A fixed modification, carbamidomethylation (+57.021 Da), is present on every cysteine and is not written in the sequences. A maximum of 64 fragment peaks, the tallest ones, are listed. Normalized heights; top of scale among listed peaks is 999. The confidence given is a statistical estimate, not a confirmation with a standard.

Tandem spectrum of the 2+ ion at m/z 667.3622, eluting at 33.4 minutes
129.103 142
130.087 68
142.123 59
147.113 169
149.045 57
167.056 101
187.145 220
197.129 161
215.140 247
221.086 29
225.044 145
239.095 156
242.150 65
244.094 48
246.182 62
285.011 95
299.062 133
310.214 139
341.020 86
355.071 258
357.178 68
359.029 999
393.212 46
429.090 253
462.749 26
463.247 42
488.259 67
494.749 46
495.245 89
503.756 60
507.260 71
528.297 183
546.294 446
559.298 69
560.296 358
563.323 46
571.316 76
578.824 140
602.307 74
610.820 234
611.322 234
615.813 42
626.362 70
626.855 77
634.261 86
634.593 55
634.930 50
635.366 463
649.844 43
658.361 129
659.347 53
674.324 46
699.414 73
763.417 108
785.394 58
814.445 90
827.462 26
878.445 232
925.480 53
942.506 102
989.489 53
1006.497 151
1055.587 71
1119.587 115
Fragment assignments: precursor-CH4SO++ (635.366), y9++ (560.296), b2 (215.140), y10++ M+1 (611.322), y10++ (610.820), y7 (878.445), a2 (187.145), y9-CH4SO++ (528.297), y1 (147.113), b2-H2O (197.129), y8 (1006.497), y1-H2O (129.103), y10-CH4SO++ (578.824), b3-H2O (310.214), precursor-H2O++ (658.361), y9 (1119.587), y6 (763.417), y8-CH4SO (942.506), y7-CH4SO (814.445), y8-NH3++ (495.245), b5 (571.316), y10-NH3++ (602.307), b6 (699.414), y4 (507.260), y9-CH4SO (1055.587), y1-NH3 (130.087), int. LQD (357.178), y2 (246.182), y8++ (503.756), y3 (393.212), y8-H2O++ (494.749), b8-NH3++ (462.749), b7 (827.462)
Proposed peptide: ITLQDKQNM(+15.99)VK - very strong, 99%
Modifications: oxidation on M9 | Molecular formula: C56H100N16O19S | Calculated mass: 1332.7071 Da | Precursor mass error: +2.0 ppm | Intensity explained: 54% | From protein: Sorting nexin-9 (SNX9, Q9Y5X1) | Protein's organism: Homo sapiens | Neutral mass: 1332.710 Da | Stretches of unproven order: none

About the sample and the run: Taxon: Homo sapiens. The proteins underwent trypsin digestion. Fragmentation = HCD.